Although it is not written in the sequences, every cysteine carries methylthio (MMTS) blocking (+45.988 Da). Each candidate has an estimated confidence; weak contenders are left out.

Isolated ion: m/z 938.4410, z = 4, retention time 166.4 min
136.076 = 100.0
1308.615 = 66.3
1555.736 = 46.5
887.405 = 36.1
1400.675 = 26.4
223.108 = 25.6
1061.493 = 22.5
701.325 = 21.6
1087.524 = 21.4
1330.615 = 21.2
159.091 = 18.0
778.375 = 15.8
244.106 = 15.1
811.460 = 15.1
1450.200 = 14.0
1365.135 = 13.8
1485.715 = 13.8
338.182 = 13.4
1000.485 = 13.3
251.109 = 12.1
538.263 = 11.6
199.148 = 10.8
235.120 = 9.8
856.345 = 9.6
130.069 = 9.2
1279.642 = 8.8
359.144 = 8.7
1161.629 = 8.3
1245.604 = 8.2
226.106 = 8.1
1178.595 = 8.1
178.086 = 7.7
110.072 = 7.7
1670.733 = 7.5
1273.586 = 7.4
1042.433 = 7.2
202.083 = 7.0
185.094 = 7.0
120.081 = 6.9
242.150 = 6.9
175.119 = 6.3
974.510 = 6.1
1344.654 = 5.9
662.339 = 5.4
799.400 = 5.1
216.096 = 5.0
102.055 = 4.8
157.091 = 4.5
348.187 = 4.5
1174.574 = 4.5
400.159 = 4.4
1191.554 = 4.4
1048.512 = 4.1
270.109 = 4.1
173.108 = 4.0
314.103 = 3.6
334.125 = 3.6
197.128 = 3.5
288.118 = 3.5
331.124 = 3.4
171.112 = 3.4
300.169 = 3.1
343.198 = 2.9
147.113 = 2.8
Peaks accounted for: {"175.119": "y1", "338.182": "y2", "538.263": "y4", "701.325": "y5", "887.405": "y6", "1000.485": "y7", "1087.524": "y8", "1273.586": "y9", "1330.615": "y10", "1555.736": "y12", "778.375": "y12^2+", "1670.733": "y13", "1191.554": "y18^2+", "1308.615": "y20^2+", "1365.135": "y21^2+", "1400.675": "y22^2+", "1450.200": "y23^2+", "1485.715": "y24^2+", "223.108": "a2", "171.112": "int AV", "202.083": "int SN", "235.120": "int PH", "242.150": "int AAV", "244.106": "int GW", "270.109": "int DTA-18", "288.118": "int DTA", "300.169": "int LW", "331.124": "int SNE", "343.198": "int TAAV", "400.159": "int HFD", "662.339": "int PHLWQ", "799.400": "int PHLWQH", "102.055": "E immonium", "110.072": "H immonium", "120.081": "F immonium", "136.076": "Y immonium", "159.091": "W immonium"}
ID: YSNEDTAAVALPHLWQHFDPQGWSLWYAEYR (confident, 99%)
Elemental formula: C176H236N44O49
Calculated monoisotopic mass: 3749.7328 Da
Intensity explained: 75%
Bond coverage: 17 of 30
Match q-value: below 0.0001
Measured neutral mass: 3749.735 Da
Residues the ladder does not order: Y1-A7, P12-H13, L14-F18, P20-Q21, A28-E29

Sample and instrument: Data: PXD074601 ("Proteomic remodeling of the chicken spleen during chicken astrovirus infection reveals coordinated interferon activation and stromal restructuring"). Species sampled: Gallus gallus. Sample conditions: strain: specific-pathogen-free White Leghorn; material: spleen; time: 4 days post-infection. The protein sample was treated with trypsin for digestion. Which instrument? Q Exactive.